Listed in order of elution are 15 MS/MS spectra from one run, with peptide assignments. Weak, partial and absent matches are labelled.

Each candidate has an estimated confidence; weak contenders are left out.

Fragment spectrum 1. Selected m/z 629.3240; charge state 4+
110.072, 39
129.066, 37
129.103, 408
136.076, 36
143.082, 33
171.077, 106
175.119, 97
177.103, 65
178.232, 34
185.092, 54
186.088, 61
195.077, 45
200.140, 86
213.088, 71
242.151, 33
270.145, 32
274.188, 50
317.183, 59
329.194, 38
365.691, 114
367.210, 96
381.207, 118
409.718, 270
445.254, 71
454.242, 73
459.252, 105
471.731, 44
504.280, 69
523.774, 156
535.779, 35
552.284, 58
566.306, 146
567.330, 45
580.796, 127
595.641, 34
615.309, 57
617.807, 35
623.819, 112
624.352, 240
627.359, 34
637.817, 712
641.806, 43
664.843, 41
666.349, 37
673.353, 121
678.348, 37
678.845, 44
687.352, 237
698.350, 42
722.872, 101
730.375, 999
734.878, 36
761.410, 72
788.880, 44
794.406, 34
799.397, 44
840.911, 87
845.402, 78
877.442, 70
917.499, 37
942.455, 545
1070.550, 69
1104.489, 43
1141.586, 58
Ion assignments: -
Top candidate: none found
Measured neutral mass: 2513.267 Da

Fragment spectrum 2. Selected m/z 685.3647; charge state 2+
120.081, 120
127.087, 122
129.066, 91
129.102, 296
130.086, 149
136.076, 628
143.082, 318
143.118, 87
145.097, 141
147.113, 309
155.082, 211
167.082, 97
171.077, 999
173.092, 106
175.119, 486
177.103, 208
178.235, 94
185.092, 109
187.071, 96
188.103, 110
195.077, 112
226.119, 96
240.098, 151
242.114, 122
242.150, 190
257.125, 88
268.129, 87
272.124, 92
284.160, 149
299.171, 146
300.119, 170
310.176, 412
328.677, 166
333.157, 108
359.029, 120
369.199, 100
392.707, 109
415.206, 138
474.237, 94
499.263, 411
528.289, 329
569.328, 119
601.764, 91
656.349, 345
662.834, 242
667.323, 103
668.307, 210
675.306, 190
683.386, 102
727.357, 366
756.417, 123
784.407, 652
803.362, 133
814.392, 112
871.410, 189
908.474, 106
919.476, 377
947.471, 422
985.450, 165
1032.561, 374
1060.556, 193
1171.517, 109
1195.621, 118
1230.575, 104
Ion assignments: -
Top candidate: none found
Measured neutral mass: 1368.715 Da

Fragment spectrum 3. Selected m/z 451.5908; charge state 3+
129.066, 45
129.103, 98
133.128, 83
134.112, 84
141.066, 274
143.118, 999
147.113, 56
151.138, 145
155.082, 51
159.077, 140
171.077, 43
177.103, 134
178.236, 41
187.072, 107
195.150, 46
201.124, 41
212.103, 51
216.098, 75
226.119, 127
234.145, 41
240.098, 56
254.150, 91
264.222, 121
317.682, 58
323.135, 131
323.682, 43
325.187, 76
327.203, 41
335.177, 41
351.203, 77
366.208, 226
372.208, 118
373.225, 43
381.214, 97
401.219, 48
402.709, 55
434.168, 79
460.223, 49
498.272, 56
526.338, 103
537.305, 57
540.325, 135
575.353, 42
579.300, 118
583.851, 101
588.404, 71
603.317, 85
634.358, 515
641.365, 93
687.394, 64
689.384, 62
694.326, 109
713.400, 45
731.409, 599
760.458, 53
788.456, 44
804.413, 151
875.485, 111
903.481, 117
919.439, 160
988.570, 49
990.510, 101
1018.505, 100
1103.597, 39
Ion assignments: y(1)-18 at 133.128, y(1)-17 at 134.112, y(1) at 151.138, a(2) at 159.077, b(2) at 187.072, y(2) at 264.222, y(9)^2+ at 526.338, y(10)^2+ at 583.851, y(5) at 588.404, y(11)^2+ at 641.365
Top candidate: ADDGR[Label:13C(6)]PFPQVIK[Label:2H(4)]
Confidence in the match: 0.85
Lower-ranked matches: another sequence or form, 0.15
Monoisotopic mass: 1351.7493 Da; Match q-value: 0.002; Measured neutral mass: 1351.751 Da

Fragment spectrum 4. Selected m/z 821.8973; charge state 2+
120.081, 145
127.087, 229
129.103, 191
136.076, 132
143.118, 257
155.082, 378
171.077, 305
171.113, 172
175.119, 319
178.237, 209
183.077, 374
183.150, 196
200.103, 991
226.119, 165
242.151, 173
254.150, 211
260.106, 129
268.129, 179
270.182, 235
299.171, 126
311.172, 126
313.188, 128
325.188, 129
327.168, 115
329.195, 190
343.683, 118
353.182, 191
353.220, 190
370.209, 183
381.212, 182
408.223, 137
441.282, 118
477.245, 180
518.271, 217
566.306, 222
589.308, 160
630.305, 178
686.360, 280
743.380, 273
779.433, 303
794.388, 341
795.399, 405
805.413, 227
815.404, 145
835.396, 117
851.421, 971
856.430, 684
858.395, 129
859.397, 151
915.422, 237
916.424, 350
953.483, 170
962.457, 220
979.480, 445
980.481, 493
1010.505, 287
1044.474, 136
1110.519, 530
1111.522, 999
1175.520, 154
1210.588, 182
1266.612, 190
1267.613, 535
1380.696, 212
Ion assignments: y(1) at 175.119, b(2)-17 at 183.077, b(2) at 200.103, b(3) at 313.188, y(3) at 329.195, b(4)-17 at 353.182, b(4) at 370.209, y(6)-64 at 566.306, y(6) at 630.305, y(9)-64 at 851.421, y(8) at 858.395, y(9) at 915.422, y(10)-64 at 979.480, y(10)-64 isotope at 980.481, y(11)-64 at 1110.519, y(13)-64 at 1266.612
Top candidate: AQLGVMQGPMGPM[Oxidation]GPR
Confidence in the match: 0.65
Lower-ranked matches: AQLGVMQGPMGP[Oxidation]MGPR, 0.30
Positional isomers that this scan does not fully resolve.
Measured neutral mass: 1641.780 Da

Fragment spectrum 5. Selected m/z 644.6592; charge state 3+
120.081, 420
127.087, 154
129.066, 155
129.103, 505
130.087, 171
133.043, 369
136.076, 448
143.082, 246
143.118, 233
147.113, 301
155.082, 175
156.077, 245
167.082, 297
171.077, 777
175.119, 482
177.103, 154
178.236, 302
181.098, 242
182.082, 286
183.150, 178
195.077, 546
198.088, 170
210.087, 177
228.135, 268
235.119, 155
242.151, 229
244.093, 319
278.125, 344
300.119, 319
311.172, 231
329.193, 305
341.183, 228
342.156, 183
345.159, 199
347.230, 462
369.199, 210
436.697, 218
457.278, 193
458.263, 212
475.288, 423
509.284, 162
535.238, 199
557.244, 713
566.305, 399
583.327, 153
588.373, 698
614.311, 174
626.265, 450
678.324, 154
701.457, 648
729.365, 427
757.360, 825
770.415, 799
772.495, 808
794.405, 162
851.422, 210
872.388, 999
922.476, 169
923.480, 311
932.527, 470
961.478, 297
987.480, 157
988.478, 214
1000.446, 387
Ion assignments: y(1)-18 at 129.103, y(1)-17 at 130.087, imm C(cam) at 133.043, y(1) at 147.113, internal C[Carbamidomethyl]AL at 345.159, y(3) at 347.230, b(8)^2+ at 436.697, y(4)-18 at 457.278, y(4)-17 at 458.263, y(4) at 475.288, b(5) at 557.244, y(5) at 588.373, b(6)-18 at 626.265, y(6) at 701.457, a(7) at 729.365, b(7) at 757.360, y(7) at 772.495, b(8) at 872.388, y(8) at 932.527, b(9) at 1000.446
Top candidate: [Carbamidomethyl]-GNRGDSIDQC[Carbamidomethyl]ALIQSIK
Confidence in the match: 0.50
Lower-ranked matches: GNRGD[Carbamidomethyl]SIDQC[Carbamidomethyl]ALIQSIK, 0.10; another sequence or form, 0.40
Positional isomers that this scan does not fully resolve.
Measured neutral mass: 1930.956 Da

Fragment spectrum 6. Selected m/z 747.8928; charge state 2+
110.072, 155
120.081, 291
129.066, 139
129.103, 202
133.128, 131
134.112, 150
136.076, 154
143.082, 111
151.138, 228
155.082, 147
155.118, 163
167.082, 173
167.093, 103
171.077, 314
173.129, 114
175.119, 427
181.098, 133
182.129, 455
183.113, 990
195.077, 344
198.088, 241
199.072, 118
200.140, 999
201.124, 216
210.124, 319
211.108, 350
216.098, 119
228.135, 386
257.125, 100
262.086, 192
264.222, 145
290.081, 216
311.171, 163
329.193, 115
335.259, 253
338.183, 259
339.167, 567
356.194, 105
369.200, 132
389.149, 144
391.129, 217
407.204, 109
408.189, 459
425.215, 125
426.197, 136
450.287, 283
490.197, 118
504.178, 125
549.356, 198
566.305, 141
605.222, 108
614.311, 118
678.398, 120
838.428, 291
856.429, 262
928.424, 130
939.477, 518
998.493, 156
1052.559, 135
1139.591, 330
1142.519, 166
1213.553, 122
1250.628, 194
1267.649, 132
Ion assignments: y(1)-18 at 133.128, y(1)-17 at 134.112, y(1) at 151.138, internal SL-28 at 173.129, internal SL-18 at 183.113, internal QS-18 at 198.088, a(2) at 200.140, internal SL at 201.124, b(2)-18 at 210.124, b(2)-17 at 211.108, internal QS at 216.098, b(2) at 228.135, internal TC[Carbamidomethyl] at 262.086, y(2) at 264.222, internal C[Carbamidomethyl]E at 290.081, y(3) at 335.259, b(3)-18 at 338.183, b(3)-17 at 339.167, b(3) at 356.194, internal C[Carbamidomethyl]EV at 389.149, internal TC[Carbamidomethyl]E at 391.129, b(4)-18 at 425.215, b(4)-17 at 426.197, y(4) at 450.287, internal TC[Carbamidomethyl]EV at 490.197, internal C[Carbamidomethyl]EVD at 504.178, y(5) at 549.356, y(6) at 678.398, y(7) at 838.428, b(8)-18 at 928.424, y(8) at 939.477, y(9) at 1052.559, y(10) at 1139.591, b(10)-18 at 1142.519, b(11)-18 at 1213.553, y(11)-17 at 1250.628, y(11) at 1267.649
Top candidate: QVQSLTC[Carbamidomethyl]EVDALK[Label:2H(4)]
Confidence in the match: 0.99
Monoisotopic mass: 1493.7698 Da; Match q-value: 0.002; Measured neutral mass: 1493.771 Da

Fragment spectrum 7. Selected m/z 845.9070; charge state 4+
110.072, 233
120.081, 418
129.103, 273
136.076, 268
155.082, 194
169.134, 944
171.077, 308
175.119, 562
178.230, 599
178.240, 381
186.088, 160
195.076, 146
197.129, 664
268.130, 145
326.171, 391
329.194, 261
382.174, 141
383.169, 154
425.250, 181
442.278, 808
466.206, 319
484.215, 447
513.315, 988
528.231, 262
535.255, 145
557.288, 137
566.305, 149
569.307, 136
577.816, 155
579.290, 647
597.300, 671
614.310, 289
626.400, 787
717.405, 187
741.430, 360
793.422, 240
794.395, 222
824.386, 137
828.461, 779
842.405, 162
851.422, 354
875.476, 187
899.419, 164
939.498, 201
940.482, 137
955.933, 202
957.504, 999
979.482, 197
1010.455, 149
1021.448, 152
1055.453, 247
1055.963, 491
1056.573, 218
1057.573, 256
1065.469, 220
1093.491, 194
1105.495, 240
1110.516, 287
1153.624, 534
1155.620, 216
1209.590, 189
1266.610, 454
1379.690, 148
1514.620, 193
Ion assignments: imm H at 110.072, imm F at 120.081, internal PV-28 at 169.134, y(1) at 175.119, internal QG at 186.088, internal PV at 197.129, internal PVE at 326.171, b(4) at 383.169, y(4)-17 at 425.250, y(4) at 442.278, b(5)-18 at 466.206, b(5) at 484.215, y(5) at 513.315, internal PVESD at 528.231, a(6) at 569.307, b(6)-18 at 579.290, b(6) at 597.300, y(6) at 626.400, y(7) at 741.430, b(8) at 793.422, y(8) at 828.461, y(9)-18 at 939.498, y(9)-17 at 940.482, y(9) at 957.504, b(20)-18^2+ at 1055.453, b(20)-17^2+ at 1055.963, y(10) at 1056.573, y(10) isotope at 1057.573, b(21)-17^2+ at 1105.495, y(11) at 1153.624
Top candidate: SGTHTLPVEQGDMQGHFSMSVPVESDIAPVAR selected as M+1
Confidence in the match: 0.40
Lower-ranked matches: SGTHTLPVEQ[Deamidated]GDMQGHFSMSVPVESDIAPVAR, 0.25; SGTHTLPVEQGDMQ[Deamidated]GHFSMSVPVESDIAPVAR, 0.20; another sequence or form, 0.15
Measured neutral mass: 3379.599 Da (M+1 peak)

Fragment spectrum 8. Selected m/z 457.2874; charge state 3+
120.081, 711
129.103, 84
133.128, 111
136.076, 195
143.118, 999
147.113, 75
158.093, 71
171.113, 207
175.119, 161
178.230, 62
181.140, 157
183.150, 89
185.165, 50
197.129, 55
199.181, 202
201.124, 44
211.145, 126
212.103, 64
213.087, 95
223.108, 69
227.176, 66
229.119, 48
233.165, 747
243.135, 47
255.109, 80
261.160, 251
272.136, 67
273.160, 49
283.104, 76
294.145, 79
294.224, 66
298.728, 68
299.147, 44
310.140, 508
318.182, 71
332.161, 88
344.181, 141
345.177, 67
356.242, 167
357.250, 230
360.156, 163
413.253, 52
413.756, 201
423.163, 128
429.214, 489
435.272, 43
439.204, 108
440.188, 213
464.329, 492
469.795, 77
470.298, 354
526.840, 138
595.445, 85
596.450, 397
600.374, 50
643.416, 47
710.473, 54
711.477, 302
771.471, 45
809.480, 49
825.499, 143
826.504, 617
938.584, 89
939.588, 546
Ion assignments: imm F at 120.081, a(2) at 143.118, b(2) at 171.113, y(1) at 181.140, internal II-28 at 199.181, internal ID-28 at 201.124, internal II at 227.176, internal ID at 229.119, internal LF-28 at 233.165, internal LF at 261.160, y(2) at 294.224, y(5)^2+ at 298.728, b(3) at 318.182, y(6)^2+ at 356.242, b(4)-18 at 413.253, y(7)^2+ at 413.756, y(4) at 464.329, y(8)^2+ at 470.298, y(9)^2+ at 526.840, y(5) at 596.450, y(10)^2+ at 600.374, y(6) at 711.477, y(7)-17 at 809.480, y(7) at 826.504, y(8) at 939.588
Top candidate: GLFIIDDK[Label:2H(4)]GILR[Label:13C(6)]
Confidence in the match: 0.99
Monoisotopic mass: 1368.8374 Da; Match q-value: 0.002; Measured neutral mass: 1368.840 Da

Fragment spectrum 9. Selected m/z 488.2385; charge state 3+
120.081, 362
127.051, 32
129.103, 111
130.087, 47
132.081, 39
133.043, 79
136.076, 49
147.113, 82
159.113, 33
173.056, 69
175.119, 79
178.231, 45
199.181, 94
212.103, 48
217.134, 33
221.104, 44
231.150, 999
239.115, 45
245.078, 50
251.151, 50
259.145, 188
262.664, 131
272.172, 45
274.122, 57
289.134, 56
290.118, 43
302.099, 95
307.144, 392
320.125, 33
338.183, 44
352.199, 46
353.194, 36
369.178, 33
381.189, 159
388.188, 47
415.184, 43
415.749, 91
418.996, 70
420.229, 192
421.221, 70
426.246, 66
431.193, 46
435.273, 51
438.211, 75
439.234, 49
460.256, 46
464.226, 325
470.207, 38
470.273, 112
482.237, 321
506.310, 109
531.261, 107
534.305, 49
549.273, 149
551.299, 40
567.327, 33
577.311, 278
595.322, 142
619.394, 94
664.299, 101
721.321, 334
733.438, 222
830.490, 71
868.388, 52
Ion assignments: imm F at 120.081, y(1)-18 at 129.103, y(1)-17 at 130.087, imm C(cam) at 133.043, y(1) at 147.113, internal GD at 173.056, internal HT-18 at 221.104, internal HT at 239.115, internal DE at 245.078, internal LH at 251.151, internal LC[Carbamidomethyl] at 274.122, y(2)-18 at 289.134, y(2)-17 at 290.118, internal GDE at 302.099, y(2) at 307.144, internal FGD at 320.125, internal LHT at 352.199, a(3) at 353.194, b(3) at 381.189, internal GDEL at 415.184, y(3) at 420.229, b(4)-18 at 464.226, b(4) at 482.237, y(4)-18 at 531.261, y(4) at 549.273, a(5) at 567.327, b(5)-18 at 577.311, b(5) at 595.322, y(5) at 664.299, y(6) at 721.321, y(7) at 868.388
Top candidate: [Carbamyl]-SLHTLFGDELC[Carbamidomethyl]K
Confidence in the match: 0.90
Monoisotopic mass: 1461.6922 Da; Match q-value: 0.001; Measured neutral mass: 1461.694 Da

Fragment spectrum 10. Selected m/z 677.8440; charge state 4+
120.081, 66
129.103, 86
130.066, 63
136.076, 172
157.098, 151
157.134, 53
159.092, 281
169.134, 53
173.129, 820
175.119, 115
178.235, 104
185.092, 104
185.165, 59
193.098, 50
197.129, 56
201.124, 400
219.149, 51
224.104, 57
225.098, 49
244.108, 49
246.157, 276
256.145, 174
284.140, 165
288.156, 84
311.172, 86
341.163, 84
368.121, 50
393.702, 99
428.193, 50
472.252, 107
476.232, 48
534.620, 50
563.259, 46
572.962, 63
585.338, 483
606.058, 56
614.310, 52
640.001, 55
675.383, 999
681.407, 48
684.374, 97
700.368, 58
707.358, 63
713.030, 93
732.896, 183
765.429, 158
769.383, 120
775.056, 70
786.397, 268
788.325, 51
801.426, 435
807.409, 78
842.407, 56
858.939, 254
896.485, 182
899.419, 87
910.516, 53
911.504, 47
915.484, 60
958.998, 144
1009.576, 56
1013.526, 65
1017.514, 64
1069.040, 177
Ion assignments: imm Y at 136.076, internal SP-28 at 157.098, imm W at 159.092, internal PV-28 at 169.134, a(2) at 173.129, y(1) at 175.119, internal SP at 185.092, internal PV at 197.129, b(2) at 201.124, internal WG at 244.108, y(2) at 246.157, internal PW-28 at 256.145, internal PW at 284.140, b(3) at 288.156, internal PWG at 341.163, internal N[Deamidated]HD at 368.121, internal SPWG at 428.193, y(4) at 472.252, y(14)^3+ at 534.620, y(15)^3+ at 572.962, y(5) at 585.338, y(12)^2+ at 675.383, y(6) at 700.368, y(19)^3+ at 713.030, y(13)^2+ at 732.896, y(20)^3+ at 775.056, y(14)^2+ at 801.426, y(21)^3+ at 807.409, y(15)^2+ at 858.939, y(8) at 896.485, y(16)^2+ at 915.484, y(17)^2+ at 958.998, y(9) at 1009.576, y(19)^2+ at 1069.040
Top candidate: SLSPWGYSIN[Deamidated]HDPSRIPVDLPEAR selected as M+1
Confidence in the match: 0.90
Monoisotopic mass: 2706.3402 Da; Measured neutral mass: 2707.347 Da (M+1 peak)

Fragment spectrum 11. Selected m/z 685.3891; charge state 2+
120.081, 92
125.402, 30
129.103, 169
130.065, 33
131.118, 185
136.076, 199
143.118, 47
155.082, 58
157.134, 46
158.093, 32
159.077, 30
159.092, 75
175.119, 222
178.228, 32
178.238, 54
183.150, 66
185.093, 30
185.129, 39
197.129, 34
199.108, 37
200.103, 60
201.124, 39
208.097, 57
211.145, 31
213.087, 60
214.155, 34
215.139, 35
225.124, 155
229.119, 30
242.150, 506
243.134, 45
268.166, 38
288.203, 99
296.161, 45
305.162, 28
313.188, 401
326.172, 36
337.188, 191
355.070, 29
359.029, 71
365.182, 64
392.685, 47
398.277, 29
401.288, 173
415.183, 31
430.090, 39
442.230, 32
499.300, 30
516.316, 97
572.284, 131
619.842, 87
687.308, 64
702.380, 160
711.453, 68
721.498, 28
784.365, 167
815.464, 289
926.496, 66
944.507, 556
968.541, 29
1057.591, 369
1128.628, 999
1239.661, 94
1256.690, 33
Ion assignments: internal AI-28 at 157.134, y(1)-17 at 158.093, y(1) at 175.119, internal AI at 185.129, internal QA at 200.103, internal DL-28 at 201.124, a(2) at 214.155, internal IE-28 at 215.139, b(2)-17 at 225.124, internal DL at 229.119, b(2) at 242.150, internal IE at 243.134, y(2) at 288.203, b(3)-17 at 296.161, b(3) at 313.188, y(3) at 401.288, internal LE[Carbamidomethyl]D at 415.183, internal QAIE at 442.230, y(4) at 516.316, y(10)-18^2+ at 619.842, y(5) at 702.380, y(6) at 815.464, y(7)-18 at 926.496, y(7) at 944.507, y(8) at 1057.591, y(9) at 1128.628, y(10)-17 at 1239.661, y(10) at 1256.690
Top candidate: IQAIELE[Carbamidomethyl]DLLR
Confidence in the match: 0.75
Lower-ranked matches: another sequence or form, 0.25
Measured neutral mass: 1368.764 Da

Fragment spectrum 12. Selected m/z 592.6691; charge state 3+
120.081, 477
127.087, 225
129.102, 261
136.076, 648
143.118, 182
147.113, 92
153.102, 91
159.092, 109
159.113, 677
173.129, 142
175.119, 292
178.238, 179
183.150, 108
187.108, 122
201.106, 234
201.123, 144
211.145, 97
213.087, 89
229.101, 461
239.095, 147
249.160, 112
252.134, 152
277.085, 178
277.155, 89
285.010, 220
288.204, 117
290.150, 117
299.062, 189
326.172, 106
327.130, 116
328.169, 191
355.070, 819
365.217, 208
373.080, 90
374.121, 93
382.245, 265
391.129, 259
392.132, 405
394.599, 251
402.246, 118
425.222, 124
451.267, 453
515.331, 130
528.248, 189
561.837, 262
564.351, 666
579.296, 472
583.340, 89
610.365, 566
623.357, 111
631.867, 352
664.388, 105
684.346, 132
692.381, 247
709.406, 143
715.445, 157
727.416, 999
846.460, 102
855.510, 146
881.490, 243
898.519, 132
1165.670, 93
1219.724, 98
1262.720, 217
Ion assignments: imm Y at 136.076, a(2) at 159.113, y(1) at 175.119, b(2) at 187.108, internal PPG at 252.134, y(2) at 288.204, internal VPM at 328.169, internal PPGI at 365.217, internal PMVP at 425.222, y(3) at 451.267, y(4) at 564.351, internal PMVPPG at 579.296, y(9)^2+ at 583.340, y(10)-17^2+ at 623.357, y(10)^2+ at 631.867, y(5) at 727.416, y(6)-17 at 881.490, y(6) at 898.519, y(9) at 1165.670, y(10) at 1262.720
Top candidate: SVPMVPPGIK[Carbamyl]YLYLR
Confidence in the match: 0.85
Lower-ranked matches: another sequence or form, 0.15
Monoisotopic mass: 1774.9804 Da; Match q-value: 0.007; Measured neutral mass: 1774.985 Da

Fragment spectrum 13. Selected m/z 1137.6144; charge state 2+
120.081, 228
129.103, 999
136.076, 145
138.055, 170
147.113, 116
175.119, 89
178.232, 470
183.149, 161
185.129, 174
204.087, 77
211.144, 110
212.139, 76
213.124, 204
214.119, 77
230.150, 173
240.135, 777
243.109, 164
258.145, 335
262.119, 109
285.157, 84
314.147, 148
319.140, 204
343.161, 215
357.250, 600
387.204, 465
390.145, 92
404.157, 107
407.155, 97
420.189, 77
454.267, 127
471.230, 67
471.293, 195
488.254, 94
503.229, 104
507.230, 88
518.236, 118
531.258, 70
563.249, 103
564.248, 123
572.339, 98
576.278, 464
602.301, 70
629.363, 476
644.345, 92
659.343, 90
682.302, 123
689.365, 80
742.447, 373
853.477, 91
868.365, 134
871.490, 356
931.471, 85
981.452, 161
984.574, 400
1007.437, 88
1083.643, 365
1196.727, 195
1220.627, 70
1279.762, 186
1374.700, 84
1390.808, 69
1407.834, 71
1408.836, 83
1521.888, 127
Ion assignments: imm F at 120.081, a(1) at 129.103, y(1) at 147.113, internal PL-28 at 183.149, internal PL at 211.144, a(2) at 230.150, b(2)-18 at 240.135, internal NQ at 243.109, b(2) at 258.145, internal FN at 262.119, internal NGL at 285.157, internal FNG at 319.140, y(3) at 357.250, b(3)-18 at 387.204, internal NQM[Oxidation] at 390.145, internal TFNG at 420.189, y(4)-17 at 454.267, y(4) at 471.293, internal QM[Oxidation]IV at 488.254, internal LNQM[Oxidation] at 503.229, y(5) at 572.339, b(5) at 576.278, y(6) at 629.363, b(6) at 689.365, y(7) at 742.447, y(8)-18 at 853.477, y(8) at 871.490, b(8) at 931.471, y(9) at 984.574, y(10) at 1083.643, y(11) at 1196.727, y(12)-64 at 1279.762
Top candidate: [Carbamidomethyl]-VTFNGLNQM[Oxidation]IVIELGTNPLK
Confidence in the match: 0.75
Lower-ranked matches: another sequence or form, 0.25
Measured neutral mass: 2273.214 Da

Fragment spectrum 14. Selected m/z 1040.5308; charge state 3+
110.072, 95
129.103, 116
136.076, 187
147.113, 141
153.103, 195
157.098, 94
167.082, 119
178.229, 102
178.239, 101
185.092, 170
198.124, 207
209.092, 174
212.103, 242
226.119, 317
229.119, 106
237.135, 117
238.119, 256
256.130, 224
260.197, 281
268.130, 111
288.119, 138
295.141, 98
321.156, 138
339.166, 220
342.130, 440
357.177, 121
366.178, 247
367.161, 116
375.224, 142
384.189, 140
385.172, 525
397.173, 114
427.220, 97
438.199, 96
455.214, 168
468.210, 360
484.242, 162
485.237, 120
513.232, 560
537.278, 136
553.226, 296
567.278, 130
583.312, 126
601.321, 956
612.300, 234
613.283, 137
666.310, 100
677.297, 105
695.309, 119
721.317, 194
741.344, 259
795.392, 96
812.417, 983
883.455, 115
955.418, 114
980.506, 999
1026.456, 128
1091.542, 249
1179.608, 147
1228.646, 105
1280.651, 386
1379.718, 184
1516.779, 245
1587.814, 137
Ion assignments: imm H at 110.072, y(1)-18 at 129.103, imm Y at 136.076, y(1) at 147.113, internal PS-28 at 157.098, internal PS-18 at 167.082, internal PS at 185.092, a(2) at 198.124, internal PN at 212.103, b(2) at 226.119, internal EV at 229.119, internal HV at 237.135, internal PSA-18 at 238.119, internal PSA at 256.130, y(2) at 260.197, internal SAE at 288.119, b(3)-18 at 295.141, internal PED at 342.130, b(4)-18 at 366.178, y(3) at 375.224, b(4) at 384.189, internal PSAE at 385.172, internal PNPE at 438.199, internal PEDL at 455.214, internal PSAEV at 484.242, a(5) at 485.237, b(5) at 513.232, internal PNPED at 553.226, y(5)-18 at 583.312, y(5) at 601.321, b(6) at 612.300, internal PSAEVE at 613.283, internal PNPEDL at 666.310, b(7) at 741.344, y(7)-17 at 795.392, y(7) at 812.417, y(8) at 883.455, b(9)-18 at 955.418, y(9) at 980.506, b(10)-18 at 1026.456, y(10)-17 at 1091.542, y(11) at 1179.608, y(12) at 1280.651, y(13) at 1379.718, y(14) at 1516.779, y(15) at 1587.814
Top candidate: [Carbamidomethyl]-APSAEVEMTAYVILAHVTAQPAPNPEDLK
Confidence in the match: 0.75
Lower-ranked matches: another sequence or form, 0.25
Measured neutral mass: 3118.571 Da

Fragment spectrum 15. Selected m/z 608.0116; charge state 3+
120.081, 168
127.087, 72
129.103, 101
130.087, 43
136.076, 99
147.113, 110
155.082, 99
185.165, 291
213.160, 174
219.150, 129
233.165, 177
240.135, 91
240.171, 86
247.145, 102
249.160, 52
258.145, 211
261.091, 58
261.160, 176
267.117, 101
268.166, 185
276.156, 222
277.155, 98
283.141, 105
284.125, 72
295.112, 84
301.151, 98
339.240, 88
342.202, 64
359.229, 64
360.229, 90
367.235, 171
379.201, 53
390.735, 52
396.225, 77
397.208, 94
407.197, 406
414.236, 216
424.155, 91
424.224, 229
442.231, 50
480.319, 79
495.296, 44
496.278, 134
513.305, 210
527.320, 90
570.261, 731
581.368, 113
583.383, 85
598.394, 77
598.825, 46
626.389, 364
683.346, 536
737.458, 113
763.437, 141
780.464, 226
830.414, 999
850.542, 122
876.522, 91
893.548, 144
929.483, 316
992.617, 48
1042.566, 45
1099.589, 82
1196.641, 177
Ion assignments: imm F at 120.081, internal PG-28 at 127.087, y(1)-18 at 129.103, y(1)-17 at 130.087, imm Y at 136.076, y(1) at 147.113, internal PG at 155.082, a(2) at 185.165, b(2) at 213.160, internal VF-28 at 219.150, internal FL-28 at 233.165, internal VF at 247.145, internal LY-28 at 249.160, y(2)-18 at 258.145, internal ME at 261.091, internal FL at 261.160, internal YM-28 at 267.117, internal LPG at 268.166, y(2) at 276.156, internal LY at 277.155, internal EK[Carbamyl]-18 at 283.141, internal YM at 295.112, internal EK[Carbamyl] at 301.151, b(3) at 342.202, internal LVF at 360.229, internal PGLV at 367.235, b(7)^2+ at 390.735, internal LEK[Carbamyl]-18 at 396.225, y(3) at 407.197, internal LEK[Carbamyl] at 414.236, internal YME at 424.155, internal FLY at 424.224, b(4)-18 at 495.296, b(4)-17 at 496.278, b(4) at 513.305, internal LEK[Carbamyl]L at 527.320, y(4) at 570.261, a(5) at 598.394, y(10)^2+ at 598.825, b(5) at 626.389, y(5) at 683.346, b(7)-17 at 763.437, b(7) at 780.464, y(6) at 830.414, b(8)-17 at 876.522, b(8) at 893.548, y(7) at 929.483, b(9) at 992.617, y(8) at 1042.566, y(9) at 1099.589, y(10) at 1196.641
Top candidate: VLEK[Carbamyl]LPGLVFLYMEK
Confidence in the match: 0.85
Lower-ranked matches: another sequence or form, 0.15
Monoisotopic mass: 1821.0110 Da; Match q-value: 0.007; Measured neutral mass: 1821.013 Da

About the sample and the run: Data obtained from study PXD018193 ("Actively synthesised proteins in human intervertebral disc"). The origin of the sample is Homo sapiens. The study examines newly synthesised proteins in human intervertebral disc tissue to compare young (scoliosis surgery) and aged degenerated discs. Nucleus pulposus and annulus fibrosus explants were cultured ex vivo with heavy arginine and lysine so that only newly made proteins carry the label. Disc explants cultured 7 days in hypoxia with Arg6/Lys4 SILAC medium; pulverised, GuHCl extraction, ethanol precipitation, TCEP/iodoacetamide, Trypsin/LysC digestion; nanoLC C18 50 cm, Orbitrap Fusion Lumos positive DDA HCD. Sample conditions: material: nucleus pulposus; clinical group: adolescent idiopathic scoliosis (young, non-degenerated); treatment: ex vivo explant culture with heavy arginine and lysine in hypoxia (1% oxygen); time: 7 days; medium: arginine- and lysine-free alpha-MEM with 10% dialysed FBS, Arg6 and Lys4. Proteolytic enzyme: trypsin. MS instrument: Orbitrap Fusion Lumos | fragmentation: HCD.